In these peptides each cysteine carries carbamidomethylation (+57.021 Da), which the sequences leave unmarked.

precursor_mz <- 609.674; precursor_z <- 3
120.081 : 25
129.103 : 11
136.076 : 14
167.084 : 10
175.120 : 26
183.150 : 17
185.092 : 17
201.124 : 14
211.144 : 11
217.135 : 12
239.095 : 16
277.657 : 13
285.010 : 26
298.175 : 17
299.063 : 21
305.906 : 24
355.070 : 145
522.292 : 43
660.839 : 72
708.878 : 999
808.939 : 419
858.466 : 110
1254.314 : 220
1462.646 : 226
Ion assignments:
175.120,y1 +R
522.292,y8^2
708.878,y11^2 +PFE
808.939,y13^2 +SI
211.144,b2 +LP
298.175,b3 +S
183.150,a2
185.092,int(PS)
201.124,int(SI)
120.081,immonium F
First choice: LPSIPFEELLDELRR (0.90)
PTMs: none
Formula: C83H135N21O25
Matched intensity: 63%
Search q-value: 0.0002
Taxon: Toxoplasma gondii
Order taken from the database: L1-P2, P5-E7, E8-R14

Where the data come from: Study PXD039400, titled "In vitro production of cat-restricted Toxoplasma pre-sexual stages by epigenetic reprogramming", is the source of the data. The study covers Homo sapiens and Toxoplasma gondii RH. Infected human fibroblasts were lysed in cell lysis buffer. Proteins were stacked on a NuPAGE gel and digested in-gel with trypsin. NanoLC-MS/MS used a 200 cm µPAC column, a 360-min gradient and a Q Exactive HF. Recorded for this sample: strain: RH AP2XII-1 mAID / AP2XI-2 mAID; material: infected human foreskin fibroblast cells; genotype: AP2XII-1 and AP2XI-2 conditional double knockdown (auxin-inducible degron); treatment: indole-3-acetic acid (AP2 depletion); time: 48 h; medium: DMEM with 10% fetal bovine serum. Proteins were proteolysed with trypsin. Source instrument: Q Exactive HF.